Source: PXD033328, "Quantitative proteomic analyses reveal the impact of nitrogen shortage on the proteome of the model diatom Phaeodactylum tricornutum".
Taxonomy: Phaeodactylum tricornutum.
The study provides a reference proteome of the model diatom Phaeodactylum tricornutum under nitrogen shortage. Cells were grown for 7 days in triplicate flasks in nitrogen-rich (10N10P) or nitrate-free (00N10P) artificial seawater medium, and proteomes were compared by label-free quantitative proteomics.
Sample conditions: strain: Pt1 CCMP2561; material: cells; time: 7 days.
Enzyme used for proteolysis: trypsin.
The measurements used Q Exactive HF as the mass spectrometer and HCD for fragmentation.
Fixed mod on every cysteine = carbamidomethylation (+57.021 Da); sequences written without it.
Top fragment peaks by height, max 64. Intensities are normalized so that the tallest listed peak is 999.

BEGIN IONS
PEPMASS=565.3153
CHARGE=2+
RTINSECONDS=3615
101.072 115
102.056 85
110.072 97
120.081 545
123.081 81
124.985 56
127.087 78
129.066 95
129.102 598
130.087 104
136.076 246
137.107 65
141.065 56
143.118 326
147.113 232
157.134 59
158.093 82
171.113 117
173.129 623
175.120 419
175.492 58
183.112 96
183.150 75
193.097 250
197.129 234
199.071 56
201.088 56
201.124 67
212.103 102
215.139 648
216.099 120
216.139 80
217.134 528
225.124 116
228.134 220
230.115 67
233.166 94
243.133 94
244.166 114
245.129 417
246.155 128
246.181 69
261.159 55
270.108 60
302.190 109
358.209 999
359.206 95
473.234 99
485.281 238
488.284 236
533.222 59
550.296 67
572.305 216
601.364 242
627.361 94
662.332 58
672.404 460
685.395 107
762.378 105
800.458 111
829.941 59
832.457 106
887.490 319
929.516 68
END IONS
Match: TVPFLVDPNK
Chance of being right: 99%
Modified residues: none
Formula: C53H84N12O15
Calculated monoisotopic mass: 1128.6179 Da
Cleavages seen: 8 of 9
Protein's organism: Phaeodactylum tricornutum
Order not shown by the fragments: T1-V2
Assignments: 120.081 F immonium, 129.102 y1-H2O, 130.087 y1-NH3, 147.113 y1, 173.129 a2, 183.112 b2-H2O, 201.124 b2, 261.159 y2, 358.209 y3, 473.234 y4, 572.305 y5, 685.395 y6, 832.457 y7, 929.516 y8